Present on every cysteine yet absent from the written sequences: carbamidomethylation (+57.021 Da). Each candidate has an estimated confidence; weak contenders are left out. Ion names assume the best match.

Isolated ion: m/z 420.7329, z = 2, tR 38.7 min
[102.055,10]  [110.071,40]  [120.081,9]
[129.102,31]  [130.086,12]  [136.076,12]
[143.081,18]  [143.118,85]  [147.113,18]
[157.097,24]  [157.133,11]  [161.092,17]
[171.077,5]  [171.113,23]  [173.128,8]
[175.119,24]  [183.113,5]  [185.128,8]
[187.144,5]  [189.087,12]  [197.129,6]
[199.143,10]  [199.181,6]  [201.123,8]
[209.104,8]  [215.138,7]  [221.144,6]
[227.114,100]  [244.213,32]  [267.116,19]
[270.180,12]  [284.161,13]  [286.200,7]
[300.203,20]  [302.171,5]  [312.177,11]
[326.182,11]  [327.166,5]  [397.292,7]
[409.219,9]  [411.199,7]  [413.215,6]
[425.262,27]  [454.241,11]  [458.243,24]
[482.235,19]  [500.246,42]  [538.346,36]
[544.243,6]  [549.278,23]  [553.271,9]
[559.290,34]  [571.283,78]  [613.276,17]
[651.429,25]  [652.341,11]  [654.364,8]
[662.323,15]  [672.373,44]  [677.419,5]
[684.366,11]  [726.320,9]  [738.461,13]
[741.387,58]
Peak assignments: y2 at 227.114, y3 at 326.182, y4 at 413.215, y5 at 500.246, y6 at 571.283, y7 at 684.366, y8 at 741.387, b2 at 157.097, b3 at 270.180, y2-H2O at 209.104, y5-H2O at 482.235, y6-H2O at 553.271, a2 at 129.102, internal SSVH at 411.199, Imm-H at 110.071
Potential peptides: {"VGIASSVHA": "99%"}
Monoisotopic mass: 839.4501 Da; Precursor error: +1.3 ppm; Share of listed intensity explained: 37%; Backbone bonds with an ion: 7 of 8; From protein: Guanine nucleotide-binding protein subunit beta 2-like 1, putative (EHI_171280, C4M6P6); Species: Entamoeba histolytica; Residues whose order the peaks leave open: H8-A9
Probably co-isolated: TSLLLHR, 2+, precursor 420.26. Ions: y1 at 175.119, b2 at 189.087, b3 at 302.171, y2 at 312.177, y3 at 425.262, y4 at 538.346, y5 at 651.429, y6 at 738.461

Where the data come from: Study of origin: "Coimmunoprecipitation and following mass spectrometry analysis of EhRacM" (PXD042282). Organism(s): Entamoeba histolytica HM-1:IMSS. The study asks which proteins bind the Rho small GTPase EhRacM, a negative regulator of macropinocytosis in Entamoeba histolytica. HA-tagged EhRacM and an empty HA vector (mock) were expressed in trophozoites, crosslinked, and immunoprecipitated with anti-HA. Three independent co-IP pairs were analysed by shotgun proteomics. Recorded for this sample: strain: HM-1:IMSS; material: trophozoites; genotype: empty vector (pEhEx-HA mock); treatment: DSP crosslinking; medium: BIS medium; extract: anti-HA co-immunoprecipitation eluate. Protease: trypsin. The experiment used Orbitrap Fusion Lumos as its mass spectrometer.